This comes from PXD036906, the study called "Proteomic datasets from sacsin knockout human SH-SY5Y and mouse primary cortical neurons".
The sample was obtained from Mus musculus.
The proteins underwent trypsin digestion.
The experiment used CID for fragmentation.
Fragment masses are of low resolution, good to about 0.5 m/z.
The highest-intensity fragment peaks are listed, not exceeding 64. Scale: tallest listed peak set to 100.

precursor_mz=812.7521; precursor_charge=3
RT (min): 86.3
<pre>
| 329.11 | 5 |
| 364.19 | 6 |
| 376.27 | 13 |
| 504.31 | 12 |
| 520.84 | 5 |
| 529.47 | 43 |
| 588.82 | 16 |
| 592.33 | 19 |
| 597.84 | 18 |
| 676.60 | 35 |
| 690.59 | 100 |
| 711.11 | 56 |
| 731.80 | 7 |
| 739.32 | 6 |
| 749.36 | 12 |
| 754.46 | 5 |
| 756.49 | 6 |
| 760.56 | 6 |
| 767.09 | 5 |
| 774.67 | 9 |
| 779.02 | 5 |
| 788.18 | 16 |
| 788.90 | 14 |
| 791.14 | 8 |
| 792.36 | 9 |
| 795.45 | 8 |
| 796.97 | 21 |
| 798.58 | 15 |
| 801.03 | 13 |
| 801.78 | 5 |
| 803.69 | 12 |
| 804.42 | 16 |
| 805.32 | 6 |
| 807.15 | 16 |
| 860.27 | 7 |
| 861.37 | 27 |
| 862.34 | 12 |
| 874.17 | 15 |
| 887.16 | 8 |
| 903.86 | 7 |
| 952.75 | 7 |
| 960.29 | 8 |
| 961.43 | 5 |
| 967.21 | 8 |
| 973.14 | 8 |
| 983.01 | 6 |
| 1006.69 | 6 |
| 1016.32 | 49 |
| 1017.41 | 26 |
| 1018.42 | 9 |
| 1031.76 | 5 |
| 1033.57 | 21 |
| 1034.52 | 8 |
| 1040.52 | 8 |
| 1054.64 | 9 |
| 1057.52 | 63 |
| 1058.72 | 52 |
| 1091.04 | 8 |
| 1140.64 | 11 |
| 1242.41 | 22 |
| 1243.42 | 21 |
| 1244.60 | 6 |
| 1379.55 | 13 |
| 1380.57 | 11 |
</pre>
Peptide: [TMT6plex]-VYYTMEPEHPVGNWQK[TMT6plex]
Probability: 0.99
Chemical formula: C107[13C]8H168N24[15N]2O30S
Theoretical neutral mass: 2435.2349 Da
Error: -0.2 ppm
Share of listed intensity explained: 64%
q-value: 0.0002
Protein: Receptor-type tyrosine-protein phosphatase S (Ptprs, B0V2N1)
Position in protein: 449-464
Species: Mus musculus
Neutral mass: 2435.234 Da
Order not fixed by the main ion series: Y3-T4, M5-E6, P7-E8
Identified fragments:
b1	329.11
y1	376.27
y2	504.31
y7^2+	529.47
y8^2+	597.84
b9^2+ or y3	690.59
y10^2+	711.11
b4	756.49
b11^2+	788.18
y4	804.42
y4 isotope	805.32
y5	861.37
y5 isotope	862.34
b13^2+	874.17
y6	960.29
y6 isotope	961.43
b14^2+	967.21
y14^2+	973.14
b6	1016.32
b6 isotope	1017.41
y7-NH3	1040.52
y15^2+	1054.64
y7	1057.52
y7 isotope	1058.72
b8	1242.41
b8 isotope	1243.42
b9	1379.55
b9 isotope	1380.57